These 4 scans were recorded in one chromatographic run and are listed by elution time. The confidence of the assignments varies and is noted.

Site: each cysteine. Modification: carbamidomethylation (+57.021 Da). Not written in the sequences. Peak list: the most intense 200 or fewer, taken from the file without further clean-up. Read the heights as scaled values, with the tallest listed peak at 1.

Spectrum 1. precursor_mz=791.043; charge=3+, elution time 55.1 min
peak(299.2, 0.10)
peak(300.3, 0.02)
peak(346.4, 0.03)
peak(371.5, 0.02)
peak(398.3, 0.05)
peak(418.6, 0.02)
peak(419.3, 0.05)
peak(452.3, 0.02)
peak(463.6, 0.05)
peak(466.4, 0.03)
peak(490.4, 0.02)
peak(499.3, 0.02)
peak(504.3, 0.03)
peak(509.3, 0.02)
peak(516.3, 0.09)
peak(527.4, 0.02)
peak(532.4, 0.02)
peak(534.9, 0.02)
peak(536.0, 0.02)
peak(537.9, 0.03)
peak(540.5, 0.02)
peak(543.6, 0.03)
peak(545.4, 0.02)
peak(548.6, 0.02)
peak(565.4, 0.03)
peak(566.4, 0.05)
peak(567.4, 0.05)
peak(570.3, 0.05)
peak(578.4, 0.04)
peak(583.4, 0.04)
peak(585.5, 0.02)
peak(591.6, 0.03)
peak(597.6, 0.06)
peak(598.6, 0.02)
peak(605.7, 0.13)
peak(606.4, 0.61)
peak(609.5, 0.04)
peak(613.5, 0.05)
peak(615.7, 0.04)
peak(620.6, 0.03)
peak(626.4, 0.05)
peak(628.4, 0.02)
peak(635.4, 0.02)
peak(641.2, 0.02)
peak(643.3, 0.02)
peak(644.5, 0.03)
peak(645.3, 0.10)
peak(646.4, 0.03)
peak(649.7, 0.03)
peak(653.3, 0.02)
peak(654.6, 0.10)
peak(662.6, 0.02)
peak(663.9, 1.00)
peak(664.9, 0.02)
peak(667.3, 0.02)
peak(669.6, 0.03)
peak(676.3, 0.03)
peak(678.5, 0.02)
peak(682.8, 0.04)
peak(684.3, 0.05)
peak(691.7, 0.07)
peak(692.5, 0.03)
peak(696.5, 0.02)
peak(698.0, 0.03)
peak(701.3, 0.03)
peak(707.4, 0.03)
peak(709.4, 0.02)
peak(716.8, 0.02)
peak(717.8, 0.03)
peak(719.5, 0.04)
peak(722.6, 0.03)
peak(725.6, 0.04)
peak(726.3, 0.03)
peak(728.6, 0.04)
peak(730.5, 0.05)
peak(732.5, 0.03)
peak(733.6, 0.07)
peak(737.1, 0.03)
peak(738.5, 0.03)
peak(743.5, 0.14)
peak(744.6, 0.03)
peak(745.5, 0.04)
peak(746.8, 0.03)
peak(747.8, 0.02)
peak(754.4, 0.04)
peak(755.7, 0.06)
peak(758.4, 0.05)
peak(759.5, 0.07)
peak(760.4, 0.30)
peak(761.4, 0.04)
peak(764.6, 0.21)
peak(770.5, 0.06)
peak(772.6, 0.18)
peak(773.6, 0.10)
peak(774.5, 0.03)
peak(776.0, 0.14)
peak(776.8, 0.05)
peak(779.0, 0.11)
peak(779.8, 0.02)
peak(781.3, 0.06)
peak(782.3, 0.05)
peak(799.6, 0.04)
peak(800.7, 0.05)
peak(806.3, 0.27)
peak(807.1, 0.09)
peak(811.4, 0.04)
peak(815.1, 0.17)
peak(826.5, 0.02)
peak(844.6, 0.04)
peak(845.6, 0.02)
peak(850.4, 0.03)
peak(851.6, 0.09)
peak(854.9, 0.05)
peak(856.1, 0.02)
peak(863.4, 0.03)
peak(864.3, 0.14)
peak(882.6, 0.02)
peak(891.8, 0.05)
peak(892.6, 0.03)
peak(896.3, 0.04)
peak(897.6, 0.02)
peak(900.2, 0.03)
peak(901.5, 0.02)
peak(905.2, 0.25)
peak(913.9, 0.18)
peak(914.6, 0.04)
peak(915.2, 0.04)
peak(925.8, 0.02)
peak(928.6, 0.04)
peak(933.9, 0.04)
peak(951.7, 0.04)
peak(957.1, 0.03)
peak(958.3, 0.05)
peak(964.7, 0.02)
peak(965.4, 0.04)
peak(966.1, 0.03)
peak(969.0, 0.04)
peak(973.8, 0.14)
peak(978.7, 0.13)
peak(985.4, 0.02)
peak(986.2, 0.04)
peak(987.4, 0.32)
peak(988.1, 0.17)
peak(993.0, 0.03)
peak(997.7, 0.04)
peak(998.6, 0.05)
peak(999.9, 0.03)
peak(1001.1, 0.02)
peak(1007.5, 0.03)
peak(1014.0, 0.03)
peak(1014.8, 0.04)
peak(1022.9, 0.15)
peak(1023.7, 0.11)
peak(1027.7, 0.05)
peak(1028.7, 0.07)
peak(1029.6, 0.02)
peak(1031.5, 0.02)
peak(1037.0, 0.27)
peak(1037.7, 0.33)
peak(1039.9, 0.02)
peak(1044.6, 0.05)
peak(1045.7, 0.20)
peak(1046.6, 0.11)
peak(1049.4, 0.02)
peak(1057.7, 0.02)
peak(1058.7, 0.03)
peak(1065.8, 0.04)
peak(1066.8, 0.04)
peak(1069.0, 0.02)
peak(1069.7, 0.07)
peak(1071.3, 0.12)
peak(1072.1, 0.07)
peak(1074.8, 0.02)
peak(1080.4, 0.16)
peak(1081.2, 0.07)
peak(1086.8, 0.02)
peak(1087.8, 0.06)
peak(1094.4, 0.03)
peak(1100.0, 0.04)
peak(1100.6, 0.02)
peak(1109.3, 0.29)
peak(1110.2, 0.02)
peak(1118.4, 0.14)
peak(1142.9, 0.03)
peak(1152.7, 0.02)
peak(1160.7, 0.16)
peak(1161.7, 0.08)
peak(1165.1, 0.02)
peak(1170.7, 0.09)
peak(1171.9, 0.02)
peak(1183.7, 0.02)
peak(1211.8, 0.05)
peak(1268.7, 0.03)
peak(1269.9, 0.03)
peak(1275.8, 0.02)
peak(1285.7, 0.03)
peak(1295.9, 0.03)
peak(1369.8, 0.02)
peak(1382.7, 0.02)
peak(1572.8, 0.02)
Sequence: AYR(+10)DEDR(+10)VADDSNTPTFVSGK(+8) 0.99
Formula: C80[13C]18H151N19[15N]10O38
Peak identities: y(3)+ at 299.2, y(4)+ at 398.3, y(5)+ at 545.4, y(7)+ at 743.5, y(8)+ at 844.6, y(10)+ at 1045.7, y(11)+ at 1160.7, y(16)++ at 864.3, b(4)+ at 516.3, b(5)+ at 645.3, b(6)+ at 760.4, b(10)++ at 606.4, b(11)++ at 663.9, b(13)++ at 764.6, b(14)++ at 815.1, b(16)++ at 913.9, b(17)++ at 987.4, b(18)++ at 1037.0, b(19)++ at 1080.4, b(20)++ at 1109.3, b(16)-H2O++ at 905.2, b(17)-H2O++ at 978.7, y(7)+ M+1 at 744.6, b(6)+ M+1 at 761.4, y(8)+ M+1 at 845.6, y(10)+ M+1 at 1046.6, y(11)+ M+1 at 1161.7

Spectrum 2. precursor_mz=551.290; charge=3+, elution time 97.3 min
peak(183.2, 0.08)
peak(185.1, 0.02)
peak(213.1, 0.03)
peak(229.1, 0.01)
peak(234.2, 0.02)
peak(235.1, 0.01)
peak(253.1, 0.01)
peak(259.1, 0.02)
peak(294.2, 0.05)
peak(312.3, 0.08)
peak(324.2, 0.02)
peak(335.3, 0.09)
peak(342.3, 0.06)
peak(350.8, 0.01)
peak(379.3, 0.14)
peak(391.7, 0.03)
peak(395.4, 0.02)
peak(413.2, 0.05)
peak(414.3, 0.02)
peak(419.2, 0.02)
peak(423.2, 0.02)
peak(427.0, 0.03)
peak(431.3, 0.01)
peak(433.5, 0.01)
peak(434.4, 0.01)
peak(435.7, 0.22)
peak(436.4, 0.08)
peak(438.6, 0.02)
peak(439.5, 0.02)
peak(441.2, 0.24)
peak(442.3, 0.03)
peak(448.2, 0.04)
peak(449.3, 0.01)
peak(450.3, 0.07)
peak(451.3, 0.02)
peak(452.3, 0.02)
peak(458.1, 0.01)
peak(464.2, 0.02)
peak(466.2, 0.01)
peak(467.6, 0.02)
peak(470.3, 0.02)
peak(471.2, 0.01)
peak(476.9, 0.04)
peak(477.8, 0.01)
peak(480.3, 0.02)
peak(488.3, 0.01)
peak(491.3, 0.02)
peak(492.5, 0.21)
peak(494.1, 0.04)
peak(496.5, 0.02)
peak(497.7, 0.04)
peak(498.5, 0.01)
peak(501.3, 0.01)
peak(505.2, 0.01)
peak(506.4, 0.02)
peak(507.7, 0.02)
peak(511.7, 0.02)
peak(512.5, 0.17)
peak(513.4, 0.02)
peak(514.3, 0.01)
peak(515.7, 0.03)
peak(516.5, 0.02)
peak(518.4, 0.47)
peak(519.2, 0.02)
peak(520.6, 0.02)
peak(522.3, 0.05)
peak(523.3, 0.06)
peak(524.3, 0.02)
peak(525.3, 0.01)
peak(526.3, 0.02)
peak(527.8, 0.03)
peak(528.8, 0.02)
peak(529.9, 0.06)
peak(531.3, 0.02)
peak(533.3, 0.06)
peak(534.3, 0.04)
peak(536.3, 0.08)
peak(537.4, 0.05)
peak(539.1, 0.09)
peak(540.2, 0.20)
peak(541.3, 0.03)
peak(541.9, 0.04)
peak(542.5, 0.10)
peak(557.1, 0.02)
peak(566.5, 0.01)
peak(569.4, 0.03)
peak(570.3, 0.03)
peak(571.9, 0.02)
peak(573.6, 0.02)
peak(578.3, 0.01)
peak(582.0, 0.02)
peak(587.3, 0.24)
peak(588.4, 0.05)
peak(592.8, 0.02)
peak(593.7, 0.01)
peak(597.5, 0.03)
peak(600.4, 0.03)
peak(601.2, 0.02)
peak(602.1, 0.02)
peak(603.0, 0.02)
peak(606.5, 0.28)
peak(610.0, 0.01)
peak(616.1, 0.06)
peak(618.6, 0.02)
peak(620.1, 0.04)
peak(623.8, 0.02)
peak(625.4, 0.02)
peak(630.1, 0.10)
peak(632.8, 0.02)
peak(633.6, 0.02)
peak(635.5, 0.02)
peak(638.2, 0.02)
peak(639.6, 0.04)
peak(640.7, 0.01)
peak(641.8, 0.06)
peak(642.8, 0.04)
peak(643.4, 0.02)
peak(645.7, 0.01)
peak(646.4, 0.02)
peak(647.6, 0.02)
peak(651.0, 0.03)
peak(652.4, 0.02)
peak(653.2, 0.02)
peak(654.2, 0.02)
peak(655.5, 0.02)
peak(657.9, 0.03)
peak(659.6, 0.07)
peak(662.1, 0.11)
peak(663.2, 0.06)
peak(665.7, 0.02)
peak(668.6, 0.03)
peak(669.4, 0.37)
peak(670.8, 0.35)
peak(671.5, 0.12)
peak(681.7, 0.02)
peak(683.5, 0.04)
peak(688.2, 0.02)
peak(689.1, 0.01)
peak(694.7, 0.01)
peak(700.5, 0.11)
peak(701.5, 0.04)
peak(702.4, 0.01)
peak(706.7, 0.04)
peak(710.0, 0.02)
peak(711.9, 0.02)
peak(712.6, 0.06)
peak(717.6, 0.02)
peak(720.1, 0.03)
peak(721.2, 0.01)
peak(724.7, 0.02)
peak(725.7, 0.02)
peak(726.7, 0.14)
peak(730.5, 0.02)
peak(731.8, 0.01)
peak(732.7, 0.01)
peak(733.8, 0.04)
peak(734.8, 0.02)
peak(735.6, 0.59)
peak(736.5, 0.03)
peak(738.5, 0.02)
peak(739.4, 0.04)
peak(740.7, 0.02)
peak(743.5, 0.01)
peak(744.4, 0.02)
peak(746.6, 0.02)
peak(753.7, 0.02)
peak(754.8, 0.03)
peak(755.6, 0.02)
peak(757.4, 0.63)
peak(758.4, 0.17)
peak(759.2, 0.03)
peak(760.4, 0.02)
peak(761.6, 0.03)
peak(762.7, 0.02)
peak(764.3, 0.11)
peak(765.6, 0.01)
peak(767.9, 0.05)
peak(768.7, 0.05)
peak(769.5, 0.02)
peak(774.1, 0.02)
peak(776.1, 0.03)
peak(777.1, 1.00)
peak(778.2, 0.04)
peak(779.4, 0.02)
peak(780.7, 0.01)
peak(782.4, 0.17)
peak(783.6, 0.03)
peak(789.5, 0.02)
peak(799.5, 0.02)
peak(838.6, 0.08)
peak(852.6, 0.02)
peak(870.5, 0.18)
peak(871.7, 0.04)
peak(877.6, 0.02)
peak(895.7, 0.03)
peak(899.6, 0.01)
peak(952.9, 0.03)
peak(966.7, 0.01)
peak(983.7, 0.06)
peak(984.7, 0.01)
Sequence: (+26)-VGEEVEIIGLHDTSK 0.70
Peak identities: y(3)+ at 335.3, y(4)+ at 450.3, y(5)+ at 587.3, y(6)+ at 700.5, y(7)+ at 757.4, y(7)++ at 379.3, y(8)+ at 870.5, y(8)++ at 435.7, y(9)+ at 983.7, y(9)++ at 492.5, y(11)++ at 606.5, y(12)++ at 670.8, y(13)++ at 735.6, b(2)+ at 183.2, b(3)+ at 312.3, b(4)+ at 441.2, b(5)+ at 540.2, b(6)+ at 669.4, b(7)+ at 782.4, y(5)-H2O+ at 569.4, y(12)-H2O++ at 662.1, y(13)-H2O++ at 726.7, y(14)++ or b(7)-H2O+ at 764.3, b(4)+ M+1 at 442.3, y(4)+ M+1 at 451.3, b(5)+ M+1 at 541.3, y(5)+ M+1 at 588.4, y(6)+ M+1 at 701.5, y(7)+ M+1 at 758.4, b(7)+ M+1 at 783.6, y(8)+ M+1 at 871.7, y(9)+ M+1 at 984.7

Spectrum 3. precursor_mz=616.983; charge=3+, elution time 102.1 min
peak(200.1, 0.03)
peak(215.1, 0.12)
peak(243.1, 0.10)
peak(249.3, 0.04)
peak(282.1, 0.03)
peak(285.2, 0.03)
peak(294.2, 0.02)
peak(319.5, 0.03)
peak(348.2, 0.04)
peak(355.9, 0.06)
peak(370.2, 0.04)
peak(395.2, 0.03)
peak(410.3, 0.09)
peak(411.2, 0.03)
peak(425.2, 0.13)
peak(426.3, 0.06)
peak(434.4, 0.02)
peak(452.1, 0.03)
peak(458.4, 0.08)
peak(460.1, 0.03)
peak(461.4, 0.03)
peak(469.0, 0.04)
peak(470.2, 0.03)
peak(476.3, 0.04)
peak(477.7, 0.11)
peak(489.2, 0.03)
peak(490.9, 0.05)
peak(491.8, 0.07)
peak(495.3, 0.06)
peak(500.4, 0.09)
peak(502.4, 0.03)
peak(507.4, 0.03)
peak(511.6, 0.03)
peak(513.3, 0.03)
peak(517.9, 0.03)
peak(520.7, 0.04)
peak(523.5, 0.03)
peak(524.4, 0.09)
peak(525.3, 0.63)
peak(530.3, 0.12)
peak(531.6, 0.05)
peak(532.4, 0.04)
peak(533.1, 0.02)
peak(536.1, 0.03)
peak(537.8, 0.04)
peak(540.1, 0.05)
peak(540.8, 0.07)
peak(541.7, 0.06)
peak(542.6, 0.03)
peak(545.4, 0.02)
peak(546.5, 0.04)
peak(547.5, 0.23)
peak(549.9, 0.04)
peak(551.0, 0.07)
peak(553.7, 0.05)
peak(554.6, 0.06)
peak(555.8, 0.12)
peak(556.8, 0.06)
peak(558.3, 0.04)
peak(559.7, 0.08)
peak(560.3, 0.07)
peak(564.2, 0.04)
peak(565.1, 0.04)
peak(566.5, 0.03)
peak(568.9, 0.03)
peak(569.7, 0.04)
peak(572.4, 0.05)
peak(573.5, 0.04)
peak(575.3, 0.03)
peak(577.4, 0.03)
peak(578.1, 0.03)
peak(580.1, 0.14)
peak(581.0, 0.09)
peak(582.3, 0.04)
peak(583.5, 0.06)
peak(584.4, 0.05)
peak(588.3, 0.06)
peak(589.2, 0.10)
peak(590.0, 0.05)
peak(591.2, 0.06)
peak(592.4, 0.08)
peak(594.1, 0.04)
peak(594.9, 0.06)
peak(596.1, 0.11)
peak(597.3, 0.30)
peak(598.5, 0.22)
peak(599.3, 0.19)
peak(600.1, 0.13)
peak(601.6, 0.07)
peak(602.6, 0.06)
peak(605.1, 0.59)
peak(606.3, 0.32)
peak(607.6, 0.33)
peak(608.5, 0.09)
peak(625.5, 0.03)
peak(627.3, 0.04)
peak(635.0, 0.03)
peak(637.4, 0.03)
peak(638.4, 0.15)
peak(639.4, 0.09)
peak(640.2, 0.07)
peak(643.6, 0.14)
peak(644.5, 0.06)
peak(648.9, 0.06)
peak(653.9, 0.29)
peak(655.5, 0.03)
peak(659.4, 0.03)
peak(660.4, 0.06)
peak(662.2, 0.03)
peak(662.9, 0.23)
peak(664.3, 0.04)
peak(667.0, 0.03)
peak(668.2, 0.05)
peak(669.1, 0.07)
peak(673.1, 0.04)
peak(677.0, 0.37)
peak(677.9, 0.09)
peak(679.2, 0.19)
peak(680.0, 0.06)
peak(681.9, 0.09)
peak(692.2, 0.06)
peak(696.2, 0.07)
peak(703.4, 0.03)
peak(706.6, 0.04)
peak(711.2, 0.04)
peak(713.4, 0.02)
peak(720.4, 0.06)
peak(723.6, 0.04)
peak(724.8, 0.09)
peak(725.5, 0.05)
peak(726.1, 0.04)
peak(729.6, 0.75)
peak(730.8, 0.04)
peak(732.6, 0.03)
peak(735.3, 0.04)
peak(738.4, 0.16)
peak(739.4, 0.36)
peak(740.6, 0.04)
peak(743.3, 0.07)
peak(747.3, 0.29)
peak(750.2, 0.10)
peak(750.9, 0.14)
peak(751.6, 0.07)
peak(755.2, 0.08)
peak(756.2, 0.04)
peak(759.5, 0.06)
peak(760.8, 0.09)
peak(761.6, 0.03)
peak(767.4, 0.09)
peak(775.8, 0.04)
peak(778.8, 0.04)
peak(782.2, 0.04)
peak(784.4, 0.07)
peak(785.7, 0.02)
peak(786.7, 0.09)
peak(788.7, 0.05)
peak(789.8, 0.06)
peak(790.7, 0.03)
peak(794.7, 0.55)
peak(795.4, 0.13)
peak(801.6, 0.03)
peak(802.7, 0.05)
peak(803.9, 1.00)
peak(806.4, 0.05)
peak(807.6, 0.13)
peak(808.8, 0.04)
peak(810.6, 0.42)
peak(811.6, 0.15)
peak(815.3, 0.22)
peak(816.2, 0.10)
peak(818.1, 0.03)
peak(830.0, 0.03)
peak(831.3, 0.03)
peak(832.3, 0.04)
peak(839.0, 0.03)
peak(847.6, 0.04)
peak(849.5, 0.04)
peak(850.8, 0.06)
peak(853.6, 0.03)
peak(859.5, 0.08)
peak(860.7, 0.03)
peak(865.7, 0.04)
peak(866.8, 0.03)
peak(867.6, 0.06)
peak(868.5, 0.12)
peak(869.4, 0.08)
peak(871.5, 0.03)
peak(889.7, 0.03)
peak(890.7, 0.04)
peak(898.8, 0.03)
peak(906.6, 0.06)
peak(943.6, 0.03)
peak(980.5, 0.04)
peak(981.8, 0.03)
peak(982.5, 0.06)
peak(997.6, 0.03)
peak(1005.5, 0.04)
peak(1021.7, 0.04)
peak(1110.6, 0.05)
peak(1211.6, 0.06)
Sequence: LEIMNHMLQTIDQPR(+10) 0.99
Formula: C72[13C]6H131N19[15N]4O24S2
Peak identities: y(3)+ at 410.3, y(4)+ at 525.3, y(5)+ at 638.4, y(6)+ at 739.4, y(8)+ at 980.5, y(11)++ at 681.9, y(12)++ at 747.3, y(13)++ at 803.9, y(14)++ at 868.5, b(2)+ at 243.1, b(6)+ at 738.4, b(8)+ at 982.5, b(9)+ at 1110.6, b(9)++ at 555.8, b(10)+ at 1211.6, b(11)++ at 662.9, b(10)-H2O++ at 597.3, b(11)-H2O++ at 653.9, a(2)+ at 215.1, y(3)+ M+1 at 411.2

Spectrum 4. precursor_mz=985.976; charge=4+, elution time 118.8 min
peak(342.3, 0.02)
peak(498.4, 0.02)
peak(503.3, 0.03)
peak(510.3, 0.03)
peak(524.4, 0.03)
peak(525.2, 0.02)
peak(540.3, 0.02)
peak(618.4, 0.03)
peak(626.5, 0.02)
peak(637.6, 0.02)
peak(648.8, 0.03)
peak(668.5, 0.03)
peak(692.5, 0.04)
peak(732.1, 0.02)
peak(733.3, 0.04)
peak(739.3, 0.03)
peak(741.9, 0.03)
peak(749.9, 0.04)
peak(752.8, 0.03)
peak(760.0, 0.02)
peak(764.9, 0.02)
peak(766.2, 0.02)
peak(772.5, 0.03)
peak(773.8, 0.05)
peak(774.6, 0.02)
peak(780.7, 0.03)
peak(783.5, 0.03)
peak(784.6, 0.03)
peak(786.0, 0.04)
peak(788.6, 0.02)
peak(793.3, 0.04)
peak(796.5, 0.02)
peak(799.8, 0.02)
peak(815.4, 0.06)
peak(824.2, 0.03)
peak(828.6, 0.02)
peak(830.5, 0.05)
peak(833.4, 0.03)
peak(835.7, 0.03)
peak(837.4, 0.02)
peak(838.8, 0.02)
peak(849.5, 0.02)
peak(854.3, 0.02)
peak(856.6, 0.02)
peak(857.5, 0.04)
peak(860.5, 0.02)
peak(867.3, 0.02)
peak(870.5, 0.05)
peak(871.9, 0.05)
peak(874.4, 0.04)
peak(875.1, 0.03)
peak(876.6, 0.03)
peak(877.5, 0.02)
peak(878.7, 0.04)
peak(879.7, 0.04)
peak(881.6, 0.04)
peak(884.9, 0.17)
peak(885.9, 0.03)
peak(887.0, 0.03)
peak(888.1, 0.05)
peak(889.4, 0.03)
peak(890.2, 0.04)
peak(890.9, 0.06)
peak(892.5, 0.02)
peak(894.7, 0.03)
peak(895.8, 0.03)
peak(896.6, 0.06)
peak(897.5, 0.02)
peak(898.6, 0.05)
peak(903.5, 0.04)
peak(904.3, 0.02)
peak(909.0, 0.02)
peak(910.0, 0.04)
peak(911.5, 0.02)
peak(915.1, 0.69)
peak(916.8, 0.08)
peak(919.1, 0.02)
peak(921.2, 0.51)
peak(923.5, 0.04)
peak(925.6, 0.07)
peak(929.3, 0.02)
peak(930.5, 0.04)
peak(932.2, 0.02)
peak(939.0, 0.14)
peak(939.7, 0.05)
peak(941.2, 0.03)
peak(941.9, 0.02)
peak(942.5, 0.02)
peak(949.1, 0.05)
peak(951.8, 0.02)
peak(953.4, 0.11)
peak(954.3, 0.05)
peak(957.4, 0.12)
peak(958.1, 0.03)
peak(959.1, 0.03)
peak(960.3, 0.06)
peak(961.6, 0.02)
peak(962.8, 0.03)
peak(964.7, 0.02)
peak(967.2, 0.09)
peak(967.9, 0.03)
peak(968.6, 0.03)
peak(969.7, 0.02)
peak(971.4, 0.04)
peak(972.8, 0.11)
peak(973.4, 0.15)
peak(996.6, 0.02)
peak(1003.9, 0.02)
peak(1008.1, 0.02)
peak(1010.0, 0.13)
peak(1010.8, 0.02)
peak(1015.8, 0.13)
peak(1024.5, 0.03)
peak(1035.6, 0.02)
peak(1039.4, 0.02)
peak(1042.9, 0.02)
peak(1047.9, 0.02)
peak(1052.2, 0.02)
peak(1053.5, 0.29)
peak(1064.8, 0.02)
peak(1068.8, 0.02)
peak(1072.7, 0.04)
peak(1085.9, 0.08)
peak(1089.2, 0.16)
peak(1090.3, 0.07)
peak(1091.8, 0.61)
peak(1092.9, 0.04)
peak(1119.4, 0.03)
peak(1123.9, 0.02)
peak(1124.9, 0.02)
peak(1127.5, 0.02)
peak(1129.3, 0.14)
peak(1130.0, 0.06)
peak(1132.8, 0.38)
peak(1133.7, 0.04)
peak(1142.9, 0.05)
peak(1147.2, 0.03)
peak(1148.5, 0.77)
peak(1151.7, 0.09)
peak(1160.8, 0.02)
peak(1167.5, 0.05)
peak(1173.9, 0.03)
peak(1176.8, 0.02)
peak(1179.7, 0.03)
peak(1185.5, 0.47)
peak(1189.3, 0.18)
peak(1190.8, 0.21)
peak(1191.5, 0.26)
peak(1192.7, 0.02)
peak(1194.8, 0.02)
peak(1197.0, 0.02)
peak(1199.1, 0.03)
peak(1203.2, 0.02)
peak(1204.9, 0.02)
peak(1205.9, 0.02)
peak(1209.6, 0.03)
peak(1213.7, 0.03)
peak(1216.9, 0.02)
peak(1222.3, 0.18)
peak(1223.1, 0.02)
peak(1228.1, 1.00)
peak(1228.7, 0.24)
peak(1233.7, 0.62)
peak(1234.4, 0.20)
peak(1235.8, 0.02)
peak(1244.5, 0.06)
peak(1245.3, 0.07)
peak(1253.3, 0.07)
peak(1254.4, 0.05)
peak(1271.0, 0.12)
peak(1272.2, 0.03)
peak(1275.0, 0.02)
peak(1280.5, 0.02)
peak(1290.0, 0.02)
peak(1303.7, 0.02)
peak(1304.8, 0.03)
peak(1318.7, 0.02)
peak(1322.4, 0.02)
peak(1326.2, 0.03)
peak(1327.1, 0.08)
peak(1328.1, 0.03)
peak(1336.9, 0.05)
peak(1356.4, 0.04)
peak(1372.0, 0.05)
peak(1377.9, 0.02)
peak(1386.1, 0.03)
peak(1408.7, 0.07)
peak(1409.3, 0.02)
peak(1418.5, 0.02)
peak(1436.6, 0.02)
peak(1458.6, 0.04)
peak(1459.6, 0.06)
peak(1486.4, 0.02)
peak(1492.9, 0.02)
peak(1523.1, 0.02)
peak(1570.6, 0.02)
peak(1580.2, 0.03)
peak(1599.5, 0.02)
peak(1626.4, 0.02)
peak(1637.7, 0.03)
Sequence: IQQQGLDLQTYFQISGQDETQLREQMKDDAEQR via the M+1 peak 0.85
Formula: C165H263N49O61S
Peak identities: y(4)+ at 503.3, y(5)+ at 618.4, y(6)+ at 733.3, y(15)++ at 939.0, y(18)++ at 1089.2, y(19)++ at 1132.8, y(20)++ at 1189.3, y(22)+++ at 884.9, y(24)+++ at 972.8, y(25)+++ at 1015.8, y(26)+++ at 1053.5, y(27)+++ at 1091.8, y(28)+++ at 1129.3, y(29)+++ at 1148.5, y(31)+++ at 1233.7, b(7)+ at 783.5, b(8)+ at 896.6, b(9)+ at 1024.5, b(8)+ M+1 at 897.5

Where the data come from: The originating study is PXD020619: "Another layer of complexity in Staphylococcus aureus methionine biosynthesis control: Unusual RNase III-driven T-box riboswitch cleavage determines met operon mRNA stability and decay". In terms of species, the sample is from Staphylococcus aureus subsp. aureus str. Newman. The proteins underwent trypsin digestion. Note that fragmentation was by CID. Expect fragment mass errors of up to 0.5 m/z.